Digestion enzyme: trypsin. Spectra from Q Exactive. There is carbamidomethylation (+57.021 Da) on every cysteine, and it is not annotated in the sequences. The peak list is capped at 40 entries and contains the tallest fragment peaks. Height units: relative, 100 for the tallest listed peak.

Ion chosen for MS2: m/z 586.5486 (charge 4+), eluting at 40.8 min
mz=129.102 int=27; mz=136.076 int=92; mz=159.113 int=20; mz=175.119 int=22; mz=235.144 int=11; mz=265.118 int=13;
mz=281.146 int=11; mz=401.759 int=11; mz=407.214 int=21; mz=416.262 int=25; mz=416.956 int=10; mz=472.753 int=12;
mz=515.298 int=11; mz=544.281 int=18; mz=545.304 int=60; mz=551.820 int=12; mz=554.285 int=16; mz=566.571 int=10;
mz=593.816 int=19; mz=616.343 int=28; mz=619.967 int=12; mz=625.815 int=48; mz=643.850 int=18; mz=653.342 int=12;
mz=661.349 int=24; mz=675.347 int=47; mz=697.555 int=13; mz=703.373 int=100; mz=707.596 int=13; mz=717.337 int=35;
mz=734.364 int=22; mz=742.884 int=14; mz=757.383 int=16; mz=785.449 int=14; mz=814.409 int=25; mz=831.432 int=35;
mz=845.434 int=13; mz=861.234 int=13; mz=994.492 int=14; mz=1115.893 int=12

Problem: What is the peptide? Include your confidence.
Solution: ANRDLM(ox)KIEYVYQSAEQLR, confident, 99%

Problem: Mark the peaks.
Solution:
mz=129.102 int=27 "none"; mz=136.076 int=92 "immonium Y"; mz=159.113 int=20 "none"; mz=175.119 int=22 "y1"; mz=235.144 int=11 "none"; mz=265.118 int=13 "none";
mz=281.146 int=11 "none"; mz=401.759 int=11 "none"; mz=407.214 int=21 "y7-H2O^2+"; mz=416.262 int=25 "y3"; mz=416.956 int=10 "none"; mz=472.753 int=12 "none";
mz=515.298 int=11 "none"; mz=544.281 int=18 "b9^2+"; mz=545.304 int=60 "y4"; mz=551.820 int=12 "none"; mz=554.285 int=16 "none"; mz=566.571 int=10 "none";
mz=593.816 int=19 "none"; mz=616.343 int=28 "y5"; mz=619.967 int=12 "none"; mz=625.815 int=48 "b10^2+"; mz=643.850 int=18 "none"; mz=653.342 int=12 "none";
mz=661.349 int=24 "none"; mz=675.347 int=47 "b11^2+"; mz=697.555 int=13 "none"; mz=703.373 int=100 "y6"; mz=707.596 int=13 "none"; mz=717.337 int=35 "b6";
mz=734.364 int=22 "none"; mz=742.884 int=14 "none"; mz=757.383 int=16 "none"; mz=785.449 int=14 "none"; mz=814.409 int=25 "y7-NH3"; mz=831.432 int=35 "y7";
mz=845.434 int=13 "b7"; mz=861.234 int=13 "none"; mz=994.492 int=14 "y8"; mz=1115.893 int=12 "none"

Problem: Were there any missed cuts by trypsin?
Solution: 2, after R3 and K7.

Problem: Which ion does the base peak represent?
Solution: The ion at m/z 703.373 is y6, corresponding to the last 6 residues (SAEQLR), charge 1+.

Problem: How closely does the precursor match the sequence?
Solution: The error is -1.5 ppm relative to the theoretical m/z of 586.5495.

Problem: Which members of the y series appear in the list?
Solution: y1, y3, y4, y5, y6, y7 and y8.